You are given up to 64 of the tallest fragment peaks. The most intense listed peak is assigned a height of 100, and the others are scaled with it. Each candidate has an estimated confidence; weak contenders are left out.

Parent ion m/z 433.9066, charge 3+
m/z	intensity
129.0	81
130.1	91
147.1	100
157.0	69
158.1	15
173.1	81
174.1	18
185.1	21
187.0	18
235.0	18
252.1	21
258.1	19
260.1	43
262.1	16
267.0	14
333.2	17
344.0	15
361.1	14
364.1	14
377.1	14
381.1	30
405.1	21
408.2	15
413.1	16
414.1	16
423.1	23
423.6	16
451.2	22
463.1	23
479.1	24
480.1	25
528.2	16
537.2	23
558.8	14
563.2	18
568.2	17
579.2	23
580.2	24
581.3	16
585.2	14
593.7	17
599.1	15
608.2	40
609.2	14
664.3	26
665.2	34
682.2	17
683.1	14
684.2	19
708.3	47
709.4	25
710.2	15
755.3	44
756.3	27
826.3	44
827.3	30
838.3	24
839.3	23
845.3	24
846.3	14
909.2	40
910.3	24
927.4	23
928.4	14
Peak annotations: [(147.1, "y1+ +K"), (260.1, "y2+ +I"), (361.1, "y3+ +T"), (579.2, "y5+ +FA"), (708.3, "y6+ +E"), (845.3, "y7+ +H"), (423.1, "y7++"), (480.1, "y8++ +N"), (558.8, "y10++ +GV"), (593.7, "y11++ +A"), (185.1, "b2+ +IA"), (129.0, "y1-H2O+"), (157.0, "a2+"), (709.4, "y6+ isotope"), (846.3, "y7+ isotope")]
Hits:
1. IAGVNHEFATIK (0.99)
Modifications: none | Calculated monoisotopic mass: 1298.6983 Da | Error: -0.2 ppm | Matched intensity: 32% | Cleavages seen: 9 of 11 | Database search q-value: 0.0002 | Order taken from the database: G3-V4, F8-A9

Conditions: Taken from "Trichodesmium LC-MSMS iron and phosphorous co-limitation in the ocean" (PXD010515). The biological material was derived from Trichodesmium erythraeum IMS101. The sample: strain: IMS101. The digest was prepared with trypsin. Acquisition was done on Orbitrap Fusion. Fragment masses are of low resolution, good to about 0.5 m/z.